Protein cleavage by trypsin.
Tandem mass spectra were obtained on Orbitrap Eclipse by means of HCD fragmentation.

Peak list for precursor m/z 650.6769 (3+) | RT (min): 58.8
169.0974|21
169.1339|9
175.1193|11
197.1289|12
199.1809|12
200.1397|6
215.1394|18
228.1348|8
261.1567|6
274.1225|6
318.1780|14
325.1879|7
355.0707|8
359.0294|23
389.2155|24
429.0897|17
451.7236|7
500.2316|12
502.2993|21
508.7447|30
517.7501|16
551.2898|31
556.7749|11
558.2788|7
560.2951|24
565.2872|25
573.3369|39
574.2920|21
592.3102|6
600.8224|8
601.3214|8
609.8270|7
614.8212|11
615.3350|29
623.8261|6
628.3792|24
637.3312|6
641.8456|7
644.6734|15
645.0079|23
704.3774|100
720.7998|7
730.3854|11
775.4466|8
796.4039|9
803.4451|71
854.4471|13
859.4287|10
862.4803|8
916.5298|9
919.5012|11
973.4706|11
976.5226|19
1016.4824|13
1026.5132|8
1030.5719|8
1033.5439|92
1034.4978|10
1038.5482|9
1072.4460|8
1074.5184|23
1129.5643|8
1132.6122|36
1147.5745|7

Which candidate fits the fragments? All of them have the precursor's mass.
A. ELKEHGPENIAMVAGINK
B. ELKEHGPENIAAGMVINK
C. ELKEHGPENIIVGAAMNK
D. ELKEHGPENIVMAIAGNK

D = ELKEHGPENIVMAIAGNK. Ion types: b and y; matched: 11 for A, 10 for B, 10 for C and 16 for D.

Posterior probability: 99%
Ions assigned: 200.1397 is internal NI-CO, 215.1394 is a2, 228.1348 is internal NI, 261.1567 is y2, 318.1780 is y3, 389.2155 is y4, 451.7236 is b8-H2O^2, 502.2993 is y5, 508.7447 is b9-H2O^2, 517.7501 is b9^2, 565.2872 is b10-H2O^2, 573.3369 is y6, 574.2920 is b10^2, 614.8212 is b11-H2O^2, 623.8261 is b11^2, 637.3312 is b5, 644.6734 is parent-H2O^3, 645.0079 is parent-H2O^3+i, 704.3774 is y7, 803.4451 is y8, 854.4471 is y16^2, 916.5298 is y9, 1016.4824 is b9-H2O, 1030.5719 is y10, 1034.4978 is b9, 1129.5643 is b10-H2O, 1147.5745 is b10